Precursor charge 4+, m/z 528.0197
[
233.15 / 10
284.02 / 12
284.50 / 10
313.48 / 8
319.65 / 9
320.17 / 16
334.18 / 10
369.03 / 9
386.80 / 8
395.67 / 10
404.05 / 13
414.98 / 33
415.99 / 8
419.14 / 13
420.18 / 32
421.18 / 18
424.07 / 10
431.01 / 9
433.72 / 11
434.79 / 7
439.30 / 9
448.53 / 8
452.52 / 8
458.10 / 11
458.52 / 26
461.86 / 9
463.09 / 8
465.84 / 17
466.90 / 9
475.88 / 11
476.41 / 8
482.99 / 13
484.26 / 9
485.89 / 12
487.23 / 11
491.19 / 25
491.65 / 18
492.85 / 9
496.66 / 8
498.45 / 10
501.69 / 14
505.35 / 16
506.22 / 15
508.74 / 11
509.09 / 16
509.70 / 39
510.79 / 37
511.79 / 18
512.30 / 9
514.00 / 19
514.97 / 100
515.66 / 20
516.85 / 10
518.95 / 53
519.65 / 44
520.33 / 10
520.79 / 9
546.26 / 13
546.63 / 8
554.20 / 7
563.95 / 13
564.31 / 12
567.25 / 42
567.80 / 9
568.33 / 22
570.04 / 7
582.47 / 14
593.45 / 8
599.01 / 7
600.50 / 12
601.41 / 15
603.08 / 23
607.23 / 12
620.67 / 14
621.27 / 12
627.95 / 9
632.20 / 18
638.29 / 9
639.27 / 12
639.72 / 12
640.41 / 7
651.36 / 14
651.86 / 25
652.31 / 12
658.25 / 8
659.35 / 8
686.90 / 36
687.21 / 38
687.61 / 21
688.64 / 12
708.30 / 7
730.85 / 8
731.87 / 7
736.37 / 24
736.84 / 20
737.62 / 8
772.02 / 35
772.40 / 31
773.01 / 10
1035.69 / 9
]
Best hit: AHGVITASAGNHAQGVAFSSAR
Estimated probability: 0.99
PTMs: none; Molecular formula: C89H141N31O29; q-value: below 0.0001; Protein: L-threonine dehydratase biosynthetic IlvA (ilvA, P04968); Position in protein: 79-100; Species: Escherichia coli
Assignments: 420.18 [y4], 567.25 [y5], 638.29 [y6], 651.36 [y13²⁺], 730.85 [y15²⁺], 658.25 [b14²⁺], 736.37 [b16²⁺], 772.02 [b17²⁺], 514.97 [b17³⁺], 686.90 [y14²⁺ or b15²⁺]

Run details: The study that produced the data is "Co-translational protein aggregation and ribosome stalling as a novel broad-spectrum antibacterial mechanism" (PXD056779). Species of origin: Escherichia coli. Sample conditions: material: cells. The sample was digested using trypsin. Data were collected on LTQ Orbitrap Elite. Fragments were measured at unit resolution, so match them within 0.5 m/z.